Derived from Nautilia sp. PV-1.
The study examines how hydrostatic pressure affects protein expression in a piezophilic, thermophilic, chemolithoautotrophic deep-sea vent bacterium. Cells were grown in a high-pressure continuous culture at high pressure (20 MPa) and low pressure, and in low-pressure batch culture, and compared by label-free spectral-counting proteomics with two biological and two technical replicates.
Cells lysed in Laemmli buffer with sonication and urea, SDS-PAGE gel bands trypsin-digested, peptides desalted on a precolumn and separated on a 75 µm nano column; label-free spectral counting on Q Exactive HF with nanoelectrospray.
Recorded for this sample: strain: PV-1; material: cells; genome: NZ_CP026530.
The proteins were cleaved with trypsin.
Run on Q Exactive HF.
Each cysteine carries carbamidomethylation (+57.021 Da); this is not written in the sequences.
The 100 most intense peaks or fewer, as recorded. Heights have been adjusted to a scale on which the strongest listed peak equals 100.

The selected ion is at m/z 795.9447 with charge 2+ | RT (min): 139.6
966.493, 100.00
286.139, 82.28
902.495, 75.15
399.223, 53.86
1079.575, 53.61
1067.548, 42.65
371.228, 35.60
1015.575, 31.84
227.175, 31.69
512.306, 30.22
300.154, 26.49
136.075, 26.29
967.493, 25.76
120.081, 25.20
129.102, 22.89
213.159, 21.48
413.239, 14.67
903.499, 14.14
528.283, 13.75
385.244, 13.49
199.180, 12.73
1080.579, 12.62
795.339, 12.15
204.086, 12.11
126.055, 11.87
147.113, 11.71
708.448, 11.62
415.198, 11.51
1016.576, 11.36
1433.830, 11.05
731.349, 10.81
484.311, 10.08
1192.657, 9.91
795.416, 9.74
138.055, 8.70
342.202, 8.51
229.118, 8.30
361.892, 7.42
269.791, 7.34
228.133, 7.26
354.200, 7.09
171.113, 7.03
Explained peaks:
ion	m/z
y1 +K	147.11
y8	966.49
y9 +L	1079.58
y10 +I	1192.66
b2 +VA	171.11
b3 +D	286.14
b4 +L	399.22
b5 +I	512.31
y1-H2O	129.10
a4	371.23
a5	484.31
int. LI-CO	199.18
int. LI	227.18
int. DL	229.12
int. ADL	300.15
int. DLI	342.20
int. ADLI	413.24
int. PVSM	415.20
int. PVSMI	528.28
imm(Y)	136.08
y8 isotope	967.49
y9 isotope	1080.58
Shortlist:
1) VADLILPVSMIYEK (very likely)
Formula: C74H123N15O21S
Theoretical neutral mass: 1589.8739 Da
Explained intensity: 63%
Bonds covered: 6 of 13
Protein: Periplasmic nitrate reductase (napA, B9L8L4)
Neutral mass: 1589.875 Da
Stretches of unproven order: V1-A2, P7-E13